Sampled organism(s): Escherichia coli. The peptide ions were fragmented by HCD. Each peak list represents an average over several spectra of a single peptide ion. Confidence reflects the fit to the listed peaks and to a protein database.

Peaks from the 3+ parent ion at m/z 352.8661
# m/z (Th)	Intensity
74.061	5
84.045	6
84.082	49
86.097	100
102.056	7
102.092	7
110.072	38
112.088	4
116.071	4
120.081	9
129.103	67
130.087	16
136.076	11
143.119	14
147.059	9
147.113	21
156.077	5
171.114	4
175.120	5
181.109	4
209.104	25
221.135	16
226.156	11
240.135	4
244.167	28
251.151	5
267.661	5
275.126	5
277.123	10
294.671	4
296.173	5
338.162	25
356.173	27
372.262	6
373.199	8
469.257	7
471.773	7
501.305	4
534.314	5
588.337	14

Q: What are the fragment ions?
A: 86.097 (immonium L/I) | 129.103 (y1-H2O) | 84.082 (immonium K-NH3) | 110.072 (immonium H) | 244.167 (y2) | 356.173 (b3) | 209.104 (b2) | 338.162 (b3-H2O) | 147.113 (y1) | 130.087 (y1-NH3) | 588.337 (y5) | 226.156 (y2-H2O) | 120.081 (immonium F) | 102.056 (immonium E) | 469.257 (b4) | 372.262 (y3) | 84.045 (immonium E-H2O) | 74.061 (y1²⁺) | 501.305 (y4) | 181.109 (a2) | 294.671 (y5²⁺)

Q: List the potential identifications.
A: HAFISEKPK (confidence 99%)

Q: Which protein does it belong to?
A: Uncharacterized oxidoreductase YbbO (ybbO, P0AFP4), residues 231 to 239.

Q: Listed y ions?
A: y1, y2, y3, y4 and y5.

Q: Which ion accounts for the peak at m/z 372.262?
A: mz=372.262; ion=y3; description=the last 3 residues (KPK), charge 1+

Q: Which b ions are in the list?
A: b2, b3 and b4.